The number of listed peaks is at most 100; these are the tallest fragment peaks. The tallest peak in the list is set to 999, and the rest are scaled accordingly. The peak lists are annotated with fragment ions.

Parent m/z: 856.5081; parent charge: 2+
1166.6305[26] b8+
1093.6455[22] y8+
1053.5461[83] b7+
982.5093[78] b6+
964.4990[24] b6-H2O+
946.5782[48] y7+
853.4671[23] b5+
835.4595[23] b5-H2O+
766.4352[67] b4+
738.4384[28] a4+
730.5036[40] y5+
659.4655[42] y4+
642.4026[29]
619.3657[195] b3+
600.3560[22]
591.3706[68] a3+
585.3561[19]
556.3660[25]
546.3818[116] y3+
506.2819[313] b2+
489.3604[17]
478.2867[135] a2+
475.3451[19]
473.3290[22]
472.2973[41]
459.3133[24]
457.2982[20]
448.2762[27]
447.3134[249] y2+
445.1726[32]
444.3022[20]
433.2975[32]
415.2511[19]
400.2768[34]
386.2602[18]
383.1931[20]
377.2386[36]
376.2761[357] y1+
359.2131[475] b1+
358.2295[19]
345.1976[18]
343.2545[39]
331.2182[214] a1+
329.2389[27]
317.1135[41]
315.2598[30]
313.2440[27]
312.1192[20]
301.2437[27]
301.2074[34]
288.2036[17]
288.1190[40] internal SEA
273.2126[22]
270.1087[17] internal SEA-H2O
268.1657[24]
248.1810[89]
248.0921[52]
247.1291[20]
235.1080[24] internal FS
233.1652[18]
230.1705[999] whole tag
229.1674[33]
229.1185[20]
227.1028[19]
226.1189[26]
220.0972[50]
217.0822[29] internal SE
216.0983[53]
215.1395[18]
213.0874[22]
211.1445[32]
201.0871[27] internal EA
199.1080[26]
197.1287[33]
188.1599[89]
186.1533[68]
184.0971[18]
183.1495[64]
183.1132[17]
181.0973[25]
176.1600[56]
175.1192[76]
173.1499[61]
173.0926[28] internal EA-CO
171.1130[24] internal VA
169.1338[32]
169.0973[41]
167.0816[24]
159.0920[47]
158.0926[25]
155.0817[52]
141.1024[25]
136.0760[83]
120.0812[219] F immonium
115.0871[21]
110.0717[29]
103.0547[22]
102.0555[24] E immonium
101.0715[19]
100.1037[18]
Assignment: [TMT6plex]-EFLFSEALVAK[TMT6plex]
Confidence in the match: 99%
Modifications: a TMT 6/10/11-plex tag on the N-terminus and a TMT 6/10/11-plex tag on K11 | Molecular formula: C76[13C]8H132N14[15N]2O21 | Theoretical neutral mass: 1710.9962 Da | Error: +3.2 ppm | Share of listed intensity explained: 64% | Backbone bonds with an ion: 10 of 10 | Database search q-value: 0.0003 | From protein: Uncharacterized protein (EHUX00137_LOCUS39806, A0A7S3TKA8) | Residues: 55-65 | Organism: Emiliania huxleyi | Observed mass: 1711.002 Da

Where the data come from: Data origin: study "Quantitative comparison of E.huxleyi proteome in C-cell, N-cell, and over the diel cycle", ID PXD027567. Sample origin: Emiliania huxleyi. The digest was prepared with trypsin. Mass spectrometer: Q Exactive HF. Fragmentation method: HCD.